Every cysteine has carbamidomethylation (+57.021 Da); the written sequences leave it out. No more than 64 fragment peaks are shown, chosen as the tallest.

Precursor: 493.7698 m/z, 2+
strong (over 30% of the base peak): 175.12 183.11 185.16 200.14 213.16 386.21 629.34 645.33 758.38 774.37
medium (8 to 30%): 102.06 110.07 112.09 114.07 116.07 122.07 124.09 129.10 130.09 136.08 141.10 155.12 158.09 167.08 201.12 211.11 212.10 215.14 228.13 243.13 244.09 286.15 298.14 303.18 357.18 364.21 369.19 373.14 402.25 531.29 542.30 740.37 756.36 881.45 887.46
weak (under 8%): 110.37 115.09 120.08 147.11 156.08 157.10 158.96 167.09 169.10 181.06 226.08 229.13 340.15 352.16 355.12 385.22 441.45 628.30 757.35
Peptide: VLENEVGAR
Probability: 0.90
Other candidates: none close
Theoretical neutral mass: 985.5193 Da | Precursor mass error: +5.9 ppm | Explained intensity: 45% | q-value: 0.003 | Protein: Cadherin-1 (Cdh1, Q9R0T4) | Location: 388-396 | Neutral mass: 985.525 Da | Termini: one end was not made by the enzyme
Labelled peaks: imm E 102.06, imm R-NH3 112.09, y1-NH3+ 158.09, y1+ 175.12, a2+ 185.16, b2+ 213.16, VGA internal 228.13, y2-NH3+ 229.13, y3-NH3+ 286.15, y3+ 303.18, ENE-H2O internal 355.12, LEN internal 357.18, ENE internal 373.14, y4-NH3+ 385.22, y4+ 402.25, y5+ 531.29, y6-NH3+ 628.30, y6+ 645.33, y7-H2O+ 756.36, y7-NH3+ 757.35, y7+ 774.37, y8+ 887.46

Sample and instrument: The biological source of the sample is Rattus norvegicus. Sample conditions: method: nanoLC-MS/MS, data-dependent acquisition, label-free. The proteins had been digested by trypsin.